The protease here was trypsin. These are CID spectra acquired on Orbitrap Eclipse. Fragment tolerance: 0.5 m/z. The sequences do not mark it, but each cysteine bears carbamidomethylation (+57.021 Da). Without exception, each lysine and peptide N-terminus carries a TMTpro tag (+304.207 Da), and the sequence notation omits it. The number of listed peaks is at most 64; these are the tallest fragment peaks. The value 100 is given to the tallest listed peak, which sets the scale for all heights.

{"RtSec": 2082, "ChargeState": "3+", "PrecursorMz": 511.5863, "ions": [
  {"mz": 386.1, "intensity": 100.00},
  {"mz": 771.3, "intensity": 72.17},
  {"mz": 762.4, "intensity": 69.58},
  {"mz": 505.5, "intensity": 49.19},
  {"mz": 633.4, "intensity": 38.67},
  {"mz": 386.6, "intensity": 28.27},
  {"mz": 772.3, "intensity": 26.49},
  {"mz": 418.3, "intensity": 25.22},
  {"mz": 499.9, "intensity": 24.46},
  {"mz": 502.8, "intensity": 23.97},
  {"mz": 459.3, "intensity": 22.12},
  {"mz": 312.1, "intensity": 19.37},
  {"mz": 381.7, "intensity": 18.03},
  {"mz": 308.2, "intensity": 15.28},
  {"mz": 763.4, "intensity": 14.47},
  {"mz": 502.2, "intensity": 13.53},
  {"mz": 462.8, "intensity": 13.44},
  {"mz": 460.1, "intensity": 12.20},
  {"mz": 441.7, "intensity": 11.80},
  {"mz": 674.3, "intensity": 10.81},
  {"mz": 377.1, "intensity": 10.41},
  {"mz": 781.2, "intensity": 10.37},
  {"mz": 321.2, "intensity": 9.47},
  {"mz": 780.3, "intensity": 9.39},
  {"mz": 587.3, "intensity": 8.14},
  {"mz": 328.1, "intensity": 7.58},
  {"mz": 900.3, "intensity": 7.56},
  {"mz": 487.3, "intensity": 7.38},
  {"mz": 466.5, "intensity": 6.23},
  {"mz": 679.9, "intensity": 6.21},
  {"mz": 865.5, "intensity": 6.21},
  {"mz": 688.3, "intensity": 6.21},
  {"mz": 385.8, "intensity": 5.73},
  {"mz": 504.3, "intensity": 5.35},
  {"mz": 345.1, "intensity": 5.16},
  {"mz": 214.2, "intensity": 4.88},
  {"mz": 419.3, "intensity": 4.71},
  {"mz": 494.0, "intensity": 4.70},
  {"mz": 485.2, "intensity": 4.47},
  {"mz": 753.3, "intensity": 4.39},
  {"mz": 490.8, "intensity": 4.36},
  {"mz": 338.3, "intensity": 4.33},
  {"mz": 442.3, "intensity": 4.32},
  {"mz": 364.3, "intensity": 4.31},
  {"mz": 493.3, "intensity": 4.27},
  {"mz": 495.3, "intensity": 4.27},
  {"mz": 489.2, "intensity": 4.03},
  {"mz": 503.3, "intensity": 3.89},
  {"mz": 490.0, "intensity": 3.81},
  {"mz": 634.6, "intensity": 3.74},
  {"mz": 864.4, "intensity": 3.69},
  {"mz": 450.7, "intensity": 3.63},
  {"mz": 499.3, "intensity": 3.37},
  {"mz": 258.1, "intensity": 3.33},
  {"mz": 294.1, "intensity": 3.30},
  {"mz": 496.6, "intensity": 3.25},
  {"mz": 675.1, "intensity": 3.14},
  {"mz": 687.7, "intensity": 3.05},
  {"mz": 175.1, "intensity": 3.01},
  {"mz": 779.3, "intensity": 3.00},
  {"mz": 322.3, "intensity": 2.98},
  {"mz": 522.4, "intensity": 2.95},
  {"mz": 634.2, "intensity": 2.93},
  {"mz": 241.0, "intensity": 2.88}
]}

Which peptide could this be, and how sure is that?
* LSQEPSCDHR, confident, 99%

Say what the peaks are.
175.1 [y1] | 214.2 [y3++] | 312.1 [y2] | 377.1 [y6-H2O++] | 386.1 [y6++] | 418.3 [b1] | 419.3 [b1 iso1] | 441.7 [y7-H2O++] | 450.7 [y7++] | 487.3 [b2-H2O] | 587.3 [y4] | 633.4 [b3] | 674.3 [y5] | 675.1 [y5 iso1] | 679.9 [b9++] | 753.3 [y6-H2O] | 762.4 [b4] | 763.4 [b4 iso1] | 771.3 [y6] | 772.3 [y6 iso1]

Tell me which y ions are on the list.
y1, y2, y3, y4, y5, y6 and y7.

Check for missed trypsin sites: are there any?
None.

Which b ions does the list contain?
b1, b3, b4 and b9.

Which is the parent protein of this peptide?
Uncharacterized protein (KY5_6373, A0A291QI48), residues 326 to 335.